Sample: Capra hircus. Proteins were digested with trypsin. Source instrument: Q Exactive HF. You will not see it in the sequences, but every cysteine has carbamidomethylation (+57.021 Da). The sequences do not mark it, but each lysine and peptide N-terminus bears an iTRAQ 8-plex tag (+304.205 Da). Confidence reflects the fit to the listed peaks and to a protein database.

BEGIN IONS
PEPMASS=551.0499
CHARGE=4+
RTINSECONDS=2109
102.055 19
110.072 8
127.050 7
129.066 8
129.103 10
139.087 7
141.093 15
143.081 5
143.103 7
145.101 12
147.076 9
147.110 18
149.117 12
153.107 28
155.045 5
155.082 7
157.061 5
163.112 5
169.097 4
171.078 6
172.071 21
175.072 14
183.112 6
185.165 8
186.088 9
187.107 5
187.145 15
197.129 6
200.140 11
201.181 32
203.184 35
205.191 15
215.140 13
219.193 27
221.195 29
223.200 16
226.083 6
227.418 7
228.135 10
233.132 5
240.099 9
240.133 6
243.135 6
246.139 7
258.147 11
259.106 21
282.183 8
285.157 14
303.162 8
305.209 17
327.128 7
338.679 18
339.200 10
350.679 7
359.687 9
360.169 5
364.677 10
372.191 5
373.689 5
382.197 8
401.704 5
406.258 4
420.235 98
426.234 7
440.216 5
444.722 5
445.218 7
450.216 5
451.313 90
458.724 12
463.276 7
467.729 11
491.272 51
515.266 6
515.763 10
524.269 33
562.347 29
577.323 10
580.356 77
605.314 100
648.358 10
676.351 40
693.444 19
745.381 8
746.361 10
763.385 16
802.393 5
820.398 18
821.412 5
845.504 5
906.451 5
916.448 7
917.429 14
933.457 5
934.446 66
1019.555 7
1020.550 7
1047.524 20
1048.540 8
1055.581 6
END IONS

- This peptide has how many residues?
  A total of 16 residues.

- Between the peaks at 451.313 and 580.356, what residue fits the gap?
  Subtraction gives 129.043, which matches the residue mass of glutamate (E) (129.043).

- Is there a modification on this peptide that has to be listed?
  No, nothing to report.

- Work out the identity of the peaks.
  451.313: y1, 580.356: y2, 693.444: y3, 1055.581: y7, 420.235: b1, 491.272: b2, 605.314: b3, 676.351: b4, 763.385: b5, 820.398: b6, 934.446: b7, 1047.524: b8, 562.347: y2-H2O, 745.381: b5-H2O, 746.361: b5-NH3, 802.393: b6-H2O, 917.429: b7-NH3, 463.276: a2, 577.323: a3, 648.358: a4, 906.451: a7, 147.076: SS-CO internal, 157.061: SS-H2O internal, 169.097: VS-H2O internal, 172.071: GN internal, 175.072: SS internal, 186.088: AN internal, 187.107: VS internal, 102.055: immonium E, 305.209: tag ion

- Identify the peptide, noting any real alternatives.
  DANASGNLVSSSTLEK (prob. 99%)